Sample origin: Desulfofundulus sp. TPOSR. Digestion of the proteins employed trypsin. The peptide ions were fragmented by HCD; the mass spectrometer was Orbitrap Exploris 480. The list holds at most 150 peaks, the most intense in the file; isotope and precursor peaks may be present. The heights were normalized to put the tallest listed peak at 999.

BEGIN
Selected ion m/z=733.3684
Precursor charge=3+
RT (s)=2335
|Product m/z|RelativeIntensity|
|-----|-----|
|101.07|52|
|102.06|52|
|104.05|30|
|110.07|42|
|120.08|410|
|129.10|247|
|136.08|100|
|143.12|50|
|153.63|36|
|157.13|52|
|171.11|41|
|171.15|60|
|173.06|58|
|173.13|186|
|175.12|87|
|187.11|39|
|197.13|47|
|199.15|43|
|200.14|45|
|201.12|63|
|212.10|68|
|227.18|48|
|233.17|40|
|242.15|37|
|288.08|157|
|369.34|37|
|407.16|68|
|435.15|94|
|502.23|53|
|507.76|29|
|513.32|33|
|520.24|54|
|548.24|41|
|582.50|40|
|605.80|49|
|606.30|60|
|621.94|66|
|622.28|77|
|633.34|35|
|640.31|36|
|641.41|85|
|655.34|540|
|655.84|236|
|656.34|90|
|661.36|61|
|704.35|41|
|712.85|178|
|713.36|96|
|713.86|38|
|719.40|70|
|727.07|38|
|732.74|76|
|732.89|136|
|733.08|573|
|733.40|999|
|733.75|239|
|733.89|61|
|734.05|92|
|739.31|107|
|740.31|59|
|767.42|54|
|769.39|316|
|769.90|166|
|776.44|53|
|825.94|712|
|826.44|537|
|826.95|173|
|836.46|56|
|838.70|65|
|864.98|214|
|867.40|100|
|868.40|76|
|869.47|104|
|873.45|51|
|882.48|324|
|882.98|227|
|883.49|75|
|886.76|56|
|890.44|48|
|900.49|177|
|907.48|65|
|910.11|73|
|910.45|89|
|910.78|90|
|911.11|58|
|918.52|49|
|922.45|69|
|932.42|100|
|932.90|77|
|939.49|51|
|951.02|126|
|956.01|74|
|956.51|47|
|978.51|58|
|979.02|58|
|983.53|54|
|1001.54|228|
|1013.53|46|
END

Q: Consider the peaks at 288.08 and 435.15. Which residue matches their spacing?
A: The two peaks differ by 147.07; this matches phenylalanine (F), residue mass 147.07.

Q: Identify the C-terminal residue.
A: Arginine, R.

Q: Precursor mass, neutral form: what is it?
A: Neutral mass = 3 × (m/z − 1.00728) = 2197.083 Da.

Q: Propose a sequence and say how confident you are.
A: GDDFILLDVRTPEQFNYR - 99%

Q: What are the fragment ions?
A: Imm-Q (101.07), Imm-E (102.06), Imm-F (120.08), Imm-Y (136.08), b2 (173.06), y1 (175.12), int. IL (227.18), b3 (288.08), a4 (407.16), b4 (435.15), int. PEQF (502.23), a5 (520.24), b5 (548.24), y9++ (605.80), y10++ (655.34), y10++ isotope (655.84), y10++ 2nd isotope (656.34), y11++ (712.85), y12++ (769.39), y12++ isotope (769.90), y13++ (825.94), y13++ isotope (826.44), y14++ (882.48), y14++ isotope (882.98), y14++ 2nd isotope (883.49), b16-NH3++ (922.45), y15++ (956.01), y15++ isotope (956.51), y16++ (1013.53)